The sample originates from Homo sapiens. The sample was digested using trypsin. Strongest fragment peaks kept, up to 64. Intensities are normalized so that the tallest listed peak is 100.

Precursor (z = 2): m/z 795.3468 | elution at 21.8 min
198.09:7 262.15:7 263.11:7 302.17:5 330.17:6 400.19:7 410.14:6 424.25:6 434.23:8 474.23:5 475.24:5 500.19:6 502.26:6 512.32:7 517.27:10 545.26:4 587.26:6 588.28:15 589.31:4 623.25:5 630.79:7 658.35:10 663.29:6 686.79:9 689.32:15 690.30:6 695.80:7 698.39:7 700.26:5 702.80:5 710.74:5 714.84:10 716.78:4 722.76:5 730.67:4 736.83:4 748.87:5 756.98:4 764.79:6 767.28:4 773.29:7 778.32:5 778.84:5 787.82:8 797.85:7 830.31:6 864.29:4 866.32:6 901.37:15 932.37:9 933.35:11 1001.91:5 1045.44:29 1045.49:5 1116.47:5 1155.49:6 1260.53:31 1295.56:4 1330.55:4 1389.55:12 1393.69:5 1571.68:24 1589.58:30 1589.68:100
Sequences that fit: {"TVESQLY(+79.97)TNPDSR": 0.99}
Chemical formula: C63H101N18O28P
Calculated mass: 1588.6770 Da
Precursor error: +1.3 ppm
Bond coverage: 9 of 12
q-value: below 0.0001
Protein's organism: Homo sapiens
Measured neutral mass: 1588.679 Da
Residues whose order the peaks leave open: T1-V2, P10-D11, S12-R13
Explained peaks: 262.15 is y2 | 302.17 is a3 | 330.17 is b3 | 474.23 is y4 | 545.26 is b5 | 587.26 is y9++ | 588.28 is y5 | 658.35 is b6 | 686.79 is y11-NH3++ | 689.32 is y6 | 901.37 is b7 | 1045.44 is y8 | 1116.47 is b9 | 1155.49 is y9-H2O | 1260.53 is y10 | 1389.55 is y11 | 1589.68 is p